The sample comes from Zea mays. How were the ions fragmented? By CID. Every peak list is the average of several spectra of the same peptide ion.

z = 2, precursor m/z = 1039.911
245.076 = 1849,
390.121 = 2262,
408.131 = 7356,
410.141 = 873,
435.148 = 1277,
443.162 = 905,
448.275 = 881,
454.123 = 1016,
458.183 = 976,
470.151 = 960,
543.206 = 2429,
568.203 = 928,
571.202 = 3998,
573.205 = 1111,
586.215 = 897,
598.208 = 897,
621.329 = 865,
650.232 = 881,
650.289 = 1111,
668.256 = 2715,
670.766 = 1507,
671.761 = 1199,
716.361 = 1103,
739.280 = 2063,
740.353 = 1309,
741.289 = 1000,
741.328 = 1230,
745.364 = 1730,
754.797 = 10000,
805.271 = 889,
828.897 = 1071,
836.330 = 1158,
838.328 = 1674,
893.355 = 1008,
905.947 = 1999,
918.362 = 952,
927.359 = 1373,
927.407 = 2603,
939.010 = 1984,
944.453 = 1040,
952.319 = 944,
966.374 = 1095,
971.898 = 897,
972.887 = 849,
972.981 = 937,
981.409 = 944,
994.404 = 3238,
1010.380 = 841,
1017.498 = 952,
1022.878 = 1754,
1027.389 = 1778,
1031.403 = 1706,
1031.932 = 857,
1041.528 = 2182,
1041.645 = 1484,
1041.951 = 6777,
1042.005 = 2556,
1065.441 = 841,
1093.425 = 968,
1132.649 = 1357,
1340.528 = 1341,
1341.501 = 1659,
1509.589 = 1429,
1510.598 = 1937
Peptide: EDYYPAPESDMMNTEMR, 99%
Intensity explained: 40%
Backbone bonds with an ion: 8 of 16
Order not shown by the fragments: E1-D2, E8-S9, D10-M12, N13-R17
Peak labels:
b2	245.076
b3-18	390.121
b3	408.131
a4	543.206
b4	571.202
b5-18	650.232
y5	650.289
b5	668.256
y11^2	670.766
b6	739.280
y13^2	754.797
b7	836.330
y16-18^2	966.374
y8-17	1010.380
y8	1027.389
p-17^2	1031.403
y11	1340.528